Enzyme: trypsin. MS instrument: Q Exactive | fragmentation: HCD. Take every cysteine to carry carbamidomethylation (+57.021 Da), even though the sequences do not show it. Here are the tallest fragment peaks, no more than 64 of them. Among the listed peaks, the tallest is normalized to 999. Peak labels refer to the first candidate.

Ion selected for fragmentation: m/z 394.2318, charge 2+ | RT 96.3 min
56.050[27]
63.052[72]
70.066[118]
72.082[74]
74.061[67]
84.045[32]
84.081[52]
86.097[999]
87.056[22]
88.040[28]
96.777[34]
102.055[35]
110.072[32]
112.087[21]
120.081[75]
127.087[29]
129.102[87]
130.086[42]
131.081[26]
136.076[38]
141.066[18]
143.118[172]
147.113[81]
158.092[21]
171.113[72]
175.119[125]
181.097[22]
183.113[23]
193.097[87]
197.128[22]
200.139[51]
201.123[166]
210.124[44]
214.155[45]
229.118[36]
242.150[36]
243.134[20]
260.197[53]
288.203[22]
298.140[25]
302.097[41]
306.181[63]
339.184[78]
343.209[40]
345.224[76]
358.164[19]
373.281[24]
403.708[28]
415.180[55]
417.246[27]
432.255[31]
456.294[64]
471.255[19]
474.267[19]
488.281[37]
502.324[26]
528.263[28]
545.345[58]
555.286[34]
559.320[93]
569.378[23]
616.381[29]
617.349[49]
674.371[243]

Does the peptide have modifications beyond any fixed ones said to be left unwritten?
No, there is none to report.

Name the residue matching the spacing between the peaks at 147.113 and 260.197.
The gap is 113.084, which matches leucine or isoleucine (L/I), residue mass 113.084.

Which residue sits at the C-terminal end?
Lysine, i.e. K.

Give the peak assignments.
84.045	immonium E-18
84.081	immonium K-17
86.097	immonium L/I
88.040	immonium D
102.055	immonium E
129.102	y1-18
130.086	y1-17
143.118	a2
147.113	y1
171.113	b2
243.134	EL internal
260.197	y2
302.097	GDE internal
373.281	y3
415.180	b4
502.324	y4
528.263	b5
617.349	y5
674.371	y6

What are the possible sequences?
LGDELLK - 0.99

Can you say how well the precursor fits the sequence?
Calculated m/z 394.2316 implies an error of +0.4 ppm.